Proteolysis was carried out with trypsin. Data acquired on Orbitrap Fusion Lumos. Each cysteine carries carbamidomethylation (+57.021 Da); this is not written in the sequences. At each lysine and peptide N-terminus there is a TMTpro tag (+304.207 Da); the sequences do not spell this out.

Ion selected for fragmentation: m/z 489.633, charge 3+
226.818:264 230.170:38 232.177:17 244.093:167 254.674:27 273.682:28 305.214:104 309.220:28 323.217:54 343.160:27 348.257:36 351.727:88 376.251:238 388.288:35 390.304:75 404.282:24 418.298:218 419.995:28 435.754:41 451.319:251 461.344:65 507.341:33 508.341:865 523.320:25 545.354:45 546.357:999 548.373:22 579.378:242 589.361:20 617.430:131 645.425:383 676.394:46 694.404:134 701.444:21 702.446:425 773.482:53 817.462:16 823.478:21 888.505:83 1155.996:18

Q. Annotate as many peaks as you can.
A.
| m/z | ion |
|---|---|
| 451.319 | y1 |
| 508.341 | y2 |
| 254.674 | y2++ |
| 579.378 | y3 |
| 694.404 | y4 |
| 418.298 | b1 |
| 546.357 | b3 |
| 645.425 | b4 |
| 702.446 | b5 |
| 773.482 | b6 |
| 888.505 | b7 |
| 676.394 | y4-H2O |
| 390.304 | a1 |
| 461.344 | a2 |
| 617.430 | a4 |
| 244.093 | internal-GAD |
| 343.160 | internal-VGAD |
| 305.214 | tag ion |

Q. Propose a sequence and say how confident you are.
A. LAGVGADAGK (99%)

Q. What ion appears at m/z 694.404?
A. The peak at m/z 694.404 belongs to y4, i.e. the last 4 residues (DAGK), charge 1+.

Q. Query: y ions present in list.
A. y1, y2, y3 and y4.

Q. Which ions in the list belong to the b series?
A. b1, b3, b4, b5, b6 and b7.